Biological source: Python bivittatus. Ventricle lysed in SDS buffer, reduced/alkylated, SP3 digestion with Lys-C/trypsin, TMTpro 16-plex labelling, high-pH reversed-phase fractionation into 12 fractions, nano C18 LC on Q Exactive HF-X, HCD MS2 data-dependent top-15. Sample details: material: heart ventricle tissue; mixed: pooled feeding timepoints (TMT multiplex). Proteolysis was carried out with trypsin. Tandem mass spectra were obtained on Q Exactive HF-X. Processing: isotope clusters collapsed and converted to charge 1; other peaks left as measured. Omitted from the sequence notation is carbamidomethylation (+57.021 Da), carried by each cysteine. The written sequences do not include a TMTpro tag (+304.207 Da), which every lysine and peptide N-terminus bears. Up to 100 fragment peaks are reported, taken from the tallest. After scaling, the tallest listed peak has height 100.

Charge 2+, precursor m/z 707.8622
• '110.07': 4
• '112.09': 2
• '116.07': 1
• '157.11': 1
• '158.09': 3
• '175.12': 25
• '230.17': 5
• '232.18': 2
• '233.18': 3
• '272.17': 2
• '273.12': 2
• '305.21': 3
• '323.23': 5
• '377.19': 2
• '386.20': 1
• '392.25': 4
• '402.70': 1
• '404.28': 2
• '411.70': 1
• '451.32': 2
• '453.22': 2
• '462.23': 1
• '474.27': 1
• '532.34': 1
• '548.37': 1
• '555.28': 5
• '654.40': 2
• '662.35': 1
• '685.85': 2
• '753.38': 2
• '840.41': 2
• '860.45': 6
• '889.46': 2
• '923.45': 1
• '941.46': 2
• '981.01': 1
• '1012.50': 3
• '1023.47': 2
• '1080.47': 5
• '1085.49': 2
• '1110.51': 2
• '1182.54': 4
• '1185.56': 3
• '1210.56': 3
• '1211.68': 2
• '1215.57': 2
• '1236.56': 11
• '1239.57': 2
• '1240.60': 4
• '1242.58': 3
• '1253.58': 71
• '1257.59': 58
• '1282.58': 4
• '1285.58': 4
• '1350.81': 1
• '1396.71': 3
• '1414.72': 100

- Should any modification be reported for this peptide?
  Yes, the following: dioxidation on M2.

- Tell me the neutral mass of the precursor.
  A neutral mass of 1413.710 Da follows from (m/z − 1.00728) × 2.

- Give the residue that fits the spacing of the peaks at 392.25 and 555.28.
  Gap of 163.03 observed, consistent with residue mass 163.03 for methionine (M) with dioxidation.

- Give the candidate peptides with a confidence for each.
  SM(diox)PTSTALDR - high

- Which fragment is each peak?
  {"immonium R-NH3": 112.09, "y1-H2O+": 157.11, "y1-NH3+": 158.09, "y1+": 175.12, "y2-NH3+": 273.12, "cleaved tag": 305.21, "y3-NH3+": 386.20, "b1+": 392.25, "y4+": 474.27, "b2+": 555.28, "y6+": 662.35, "b4+": 753.38, "b5+": 840.41, "y8+": 860.45, "b6-H2O+": 923.45, "b6+": 941.46, "b7+": 1012.50, "y9+": 1023.47, "b9+": 1240.60, "prec+": 1414.72}

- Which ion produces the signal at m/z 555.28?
  The ion b2+ gives the peak at m/z 555.28; it corresponds to the first 2 residues (SM), charge 1+.

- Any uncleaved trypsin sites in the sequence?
  No.

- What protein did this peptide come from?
  Phosphoglucomutase-like protein 5 (PGM5, A0A9F2WHC1), residues 339 to 348.

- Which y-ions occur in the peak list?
  y1, y4, y6, y8 and y9.